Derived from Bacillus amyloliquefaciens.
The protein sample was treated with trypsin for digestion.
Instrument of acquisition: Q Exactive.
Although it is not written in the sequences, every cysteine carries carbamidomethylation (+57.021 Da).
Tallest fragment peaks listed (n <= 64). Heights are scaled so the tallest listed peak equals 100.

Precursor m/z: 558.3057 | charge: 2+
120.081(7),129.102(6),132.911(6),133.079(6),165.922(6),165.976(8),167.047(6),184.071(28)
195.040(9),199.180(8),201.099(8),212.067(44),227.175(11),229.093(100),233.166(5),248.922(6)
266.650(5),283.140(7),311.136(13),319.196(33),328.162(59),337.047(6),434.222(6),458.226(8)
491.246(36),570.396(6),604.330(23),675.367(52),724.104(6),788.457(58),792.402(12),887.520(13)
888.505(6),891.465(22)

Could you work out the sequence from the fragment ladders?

The precursor at m/z 558.3057 with charge 2+ has a neutral mass of 1114.597 Da.

y series, C-terminal end first, starting from the mass of water plus a proton (19.018):
y 319.196: +300.178 = residues left unassigned
y 434.222: +115.026 = D
y 491.246: +57.024 = G
y 604.330: +113.084 = L/I
y 675.367: +71.037 = A
y 788.457: +113.090 = L/I
y 887.520: +99.063 = V
Remaining mass between the last y ion and MH+: 228.08 = maybe M + P, or N + N; order not shown

b series, reading in from the N-terminus, initial value a proton (1.007):
b2 229.093: +228.086 = maybe M + P, or N + N; order not shown
b3 328.162: +99.069 = V

Putting the steps together: {228.086}VLALGD{300.178}. This is not a full sequence. Each L may be isoleucine.

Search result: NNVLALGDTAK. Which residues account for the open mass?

- NN: calculated 228.086, observed 228.086
- TAK: calculated 300.180, observed 300.178
Peptide mass: 1114.598 Da (calculated).

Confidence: 99%
Peak identities: {"319.196": "y3", "434.222": "y4", "491.246": "y5", "604.330": "y6", "675.367": "y7", "788.457": "y8", "887.520": "y9", "229.093": "b2", "328.162": "b3", "129.102": "y1-H2O", "212.067": "b2-NH3", "311.136": "b3-NH3", "201.099": "a2"}